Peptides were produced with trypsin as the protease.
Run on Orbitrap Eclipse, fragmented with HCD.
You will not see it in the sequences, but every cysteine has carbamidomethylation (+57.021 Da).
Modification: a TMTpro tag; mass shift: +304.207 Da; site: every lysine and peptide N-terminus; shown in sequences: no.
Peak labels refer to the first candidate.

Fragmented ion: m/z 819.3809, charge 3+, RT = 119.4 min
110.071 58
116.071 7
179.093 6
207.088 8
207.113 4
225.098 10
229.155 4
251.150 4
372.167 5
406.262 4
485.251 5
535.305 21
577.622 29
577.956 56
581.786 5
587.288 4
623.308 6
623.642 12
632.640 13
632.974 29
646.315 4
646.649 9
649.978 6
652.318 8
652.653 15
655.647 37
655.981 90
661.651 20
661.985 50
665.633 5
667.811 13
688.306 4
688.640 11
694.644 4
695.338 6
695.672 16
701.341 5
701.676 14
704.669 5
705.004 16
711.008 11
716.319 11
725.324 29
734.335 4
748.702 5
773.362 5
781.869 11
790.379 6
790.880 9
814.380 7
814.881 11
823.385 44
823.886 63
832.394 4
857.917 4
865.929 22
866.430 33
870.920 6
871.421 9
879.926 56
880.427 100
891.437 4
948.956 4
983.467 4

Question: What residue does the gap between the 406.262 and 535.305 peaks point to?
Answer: Measured gap 129.043 versus residue mass 129.043: a match to glutamate (E).

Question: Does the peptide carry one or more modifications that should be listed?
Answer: Yes. To be listed: phosphorylation on T13.

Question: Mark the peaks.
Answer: 110.071: H immonium, 116.071: y1, 229.155: y2, 372.167: int HSF, 406.262: b1, 485.251: int LHSF, 535.305: b2, 581.786: b8^2, 667.811: b10^2, 716.319: b11-H2O^2, 725.324: b11^2, 781.869: b12^2, 823.385: b13-H3PO4^2, 823.886: b13-H3PO4^2 13C, 879.926: b14-H3PO4^2, 880.427: b14-H3PO4^2 13C, 891.437: b6

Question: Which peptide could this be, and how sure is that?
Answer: {"TEPSGDRDGDDLT[+79.9663]LHSFLP": "90%", "TEPSGDRDGDDLTLHS[+79.9663]FLP": "10%"}

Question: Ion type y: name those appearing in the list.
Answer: y1 and y2.

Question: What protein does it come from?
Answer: P-selectin glycoprotein ligand 1 (Selplg, Q62170), residues 379 to 397.